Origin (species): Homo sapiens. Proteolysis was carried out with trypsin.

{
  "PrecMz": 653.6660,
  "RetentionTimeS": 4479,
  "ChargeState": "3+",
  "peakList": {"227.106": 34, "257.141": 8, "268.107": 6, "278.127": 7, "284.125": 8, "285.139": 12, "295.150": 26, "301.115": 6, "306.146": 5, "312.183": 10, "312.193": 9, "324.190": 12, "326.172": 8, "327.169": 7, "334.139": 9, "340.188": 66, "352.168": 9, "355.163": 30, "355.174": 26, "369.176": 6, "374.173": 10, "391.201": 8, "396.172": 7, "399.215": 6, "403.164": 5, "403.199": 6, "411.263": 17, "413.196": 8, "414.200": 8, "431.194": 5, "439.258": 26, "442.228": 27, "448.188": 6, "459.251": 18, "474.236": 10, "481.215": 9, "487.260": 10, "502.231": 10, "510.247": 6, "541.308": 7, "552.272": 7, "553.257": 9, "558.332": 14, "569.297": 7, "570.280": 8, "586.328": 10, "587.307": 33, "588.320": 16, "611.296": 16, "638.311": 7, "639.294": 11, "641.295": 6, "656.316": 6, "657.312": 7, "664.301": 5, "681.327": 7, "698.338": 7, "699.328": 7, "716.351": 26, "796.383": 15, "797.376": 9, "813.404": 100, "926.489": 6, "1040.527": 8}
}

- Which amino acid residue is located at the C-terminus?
  Arginine, written R.

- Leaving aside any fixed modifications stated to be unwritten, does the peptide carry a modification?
  No, none.

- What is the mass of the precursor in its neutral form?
  A neutral mass of 1957.976 Da follows from (m/z − 1.00728) × 3.

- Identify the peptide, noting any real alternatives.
  PEIVFFGENLPEQFHR - 0.99

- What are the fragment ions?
  813.404 y6, 340.188 b3, 227.106 b2, 587.307 y4, 355.163 internal-PEQ, 442.228 y3-NH3, 439.258 b4, 295.150 y2-NH3, 716.351 y5, 459.251 y3, 411.263 a4, 796.383 y6-NH3, 558.332 a5, 285.139 internal-FH, 639.294 internal-PEQFH, 502.231 internal-PEQF, 312.183 y2, 586.328 b5, 312.193 a3, 334.139 internal-FGE, 352.168 internal-FFG, 414.200 internal-GENL, 570.280 y4-NH3, 1040.527 y8, 257.141 internal-FH-CO, 413.196 internal-QFH, 698.338 y5-H2O, 569.297 y4-H2O, 699.328 y5-NH3, 301.115 internal-GEN, 448.188 internal-FGEN, 926.489 y7

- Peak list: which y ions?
  y2, y3, y4, y5, y6, y7 and y8.